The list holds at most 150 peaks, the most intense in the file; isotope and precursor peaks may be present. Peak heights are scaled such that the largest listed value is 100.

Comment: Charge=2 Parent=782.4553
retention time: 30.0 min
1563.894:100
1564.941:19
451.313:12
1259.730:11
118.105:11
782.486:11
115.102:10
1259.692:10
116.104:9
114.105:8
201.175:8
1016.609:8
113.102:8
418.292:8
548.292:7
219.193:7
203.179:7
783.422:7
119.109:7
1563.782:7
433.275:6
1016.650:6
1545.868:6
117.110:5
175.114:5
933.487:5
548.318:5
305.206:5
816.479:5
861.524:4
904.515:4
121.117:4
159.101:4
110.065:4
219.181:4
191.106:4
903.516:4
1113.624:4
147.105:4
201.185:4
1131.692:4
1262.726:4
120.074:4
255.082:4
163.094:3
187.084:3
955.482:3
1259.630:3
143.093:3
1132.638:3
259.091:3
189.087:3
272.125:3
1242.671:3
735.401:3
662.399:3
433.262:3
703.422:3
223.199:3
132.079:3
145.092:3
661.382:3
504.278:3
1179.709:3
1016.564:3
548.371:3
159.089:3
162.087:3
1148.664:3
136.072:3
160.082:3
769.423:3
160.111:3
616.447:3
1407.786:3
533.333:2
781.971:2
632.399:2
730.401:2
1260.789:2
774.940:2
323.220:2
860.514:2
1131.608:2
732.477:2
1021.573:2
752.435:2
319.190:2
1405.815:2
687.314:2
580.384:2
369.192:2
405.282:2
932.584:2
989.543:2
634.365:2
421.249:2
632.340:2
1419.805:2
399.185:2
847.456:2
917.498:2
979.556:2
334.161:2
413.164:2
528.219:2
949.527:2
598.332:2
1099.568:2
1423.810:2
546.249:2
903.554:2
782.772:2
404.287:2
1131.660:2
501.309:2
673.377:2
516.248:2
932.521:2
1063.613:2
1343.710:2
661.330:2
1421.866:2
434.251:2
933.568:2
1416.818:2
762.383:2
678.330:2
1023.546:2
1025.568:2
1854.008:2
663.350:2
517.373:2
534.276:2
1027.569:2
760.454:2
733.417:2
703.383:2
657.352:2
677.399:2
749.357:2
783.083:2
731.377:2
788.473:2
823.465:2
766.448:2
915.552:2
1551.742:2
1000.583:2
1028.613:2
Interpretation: (+304.21)-QDISLAMVNLR
Estimated probability: 90%
Elemental formula: C60[13C]7H118N19[15N]O20S | Mass error: +13.0 ppm | Explained intensity: 34% | Bond coverage: 7 of 10 | Taxon: Arachis hypogaea | Neutral mass: 1562.896 Da | Residues whose order the peaks leave open: V8-R11
Identified fragments: 501.309: y4, 703.383: y6, 816.479: y7, 903.516: y8, 1016.609: y9, 1131.608: y10, 433.275: b1, 548.292: b2, 661.382: b3, 932.521: b6, 1113.624: y10-H2O, 730.401: b4-H2O, 731.377: b4-NH3, 405.282: a1, 1563.894: parent, 113.102: reporter ion, 114.105: reporter ion, 115.102: reporter ion, 116.104: reporter ion, 117.110: reporter ion, 118.105: reporter ion, 119.109: reporter ion, 121.117: reporter ion

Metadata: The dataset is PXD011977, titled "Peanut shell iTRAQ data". This sample is of Arachis hypogaea origin. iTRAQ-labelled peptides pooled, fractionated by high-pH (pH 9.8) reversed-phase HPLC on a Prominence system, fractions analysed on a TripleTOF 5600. The sample: run type: fraction series; material: shell; extract: high-pH reversed-phase peptide fraction; itraq channels: mixed treatment conditions. The digesting enzyme was trypsin. What were the spectra measured on? TripleTOF 5600.